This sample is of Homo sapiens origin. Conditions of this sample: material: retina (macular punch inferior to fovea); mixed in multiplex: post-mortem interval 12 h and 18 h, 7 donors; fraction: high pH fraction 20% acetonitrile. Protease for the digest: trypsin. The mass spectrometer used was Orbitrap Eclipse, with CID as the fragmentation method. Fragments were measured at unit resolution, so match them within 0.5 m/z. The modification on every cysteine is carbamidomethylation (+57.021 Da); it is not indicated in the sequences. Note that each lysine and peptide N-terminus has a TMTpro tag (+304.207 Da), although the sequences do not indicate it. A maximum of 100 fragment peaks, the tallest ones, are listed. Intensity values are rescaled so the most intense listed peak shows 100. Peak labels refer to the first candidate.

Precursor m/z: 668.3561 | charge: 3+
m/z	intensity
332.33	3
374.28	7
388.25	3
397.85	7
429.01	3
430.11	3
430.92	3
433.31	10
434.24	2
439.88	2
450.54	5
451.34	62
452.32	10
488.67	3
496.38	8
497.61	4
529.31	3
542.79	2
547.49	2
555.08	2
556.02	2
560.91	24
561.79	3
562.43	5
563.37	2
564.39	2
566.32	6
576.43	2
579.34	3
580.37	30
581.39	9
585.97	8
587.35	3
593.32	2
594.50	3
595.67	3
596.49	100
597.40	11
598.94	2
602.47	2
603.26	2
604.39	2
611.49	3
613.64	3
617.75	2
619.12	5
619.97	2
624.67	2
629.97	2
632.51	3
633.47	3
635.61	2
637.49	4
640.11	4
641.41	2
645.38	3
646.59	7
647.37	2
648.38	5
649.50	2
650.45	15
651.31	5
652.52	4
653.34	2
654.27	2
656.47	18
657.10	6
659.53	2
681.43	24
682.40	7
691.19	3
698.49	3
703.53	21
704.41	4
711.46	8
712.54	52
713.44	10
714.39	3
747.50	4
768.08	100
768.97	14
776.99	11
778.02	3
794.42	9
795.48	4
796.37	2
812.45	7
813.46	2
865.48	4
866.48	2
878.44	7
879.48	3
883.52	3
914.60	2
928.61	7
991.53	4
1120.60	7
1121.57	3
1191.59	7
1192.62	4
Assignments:
433.31: y1-H2O
451.34: y1
452.32: y1 isotope
547.49: b2
560.91: b7++
580.37: y2
581.39: y2 isotope
596.49: b8++
681.43: y3
682.40: y3 isotope
703.53: b10-H2O++
712.54: b10++
768.08: b11-H2O++
776.99: b11++
794.42: y4-H2O
812.45: y4
813.46: y4 isotope
878.44: b5
879.48: b5 isotope
883.52: y5
991.53: b6
1120.60: b7
1121.57: b7 isotope
1191.59: b8
1192.62: b8 isotope
Call: EIDSELEAMTEK, probability 0.99
Modifications: only the fixed ones
Formula: C73[13C]14H145N15[15N]4O31S
Monoisotopic mass: 2002.0426 Da
Intensity explained: 63%
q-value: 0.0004
Neutral mass: 2002.046 Da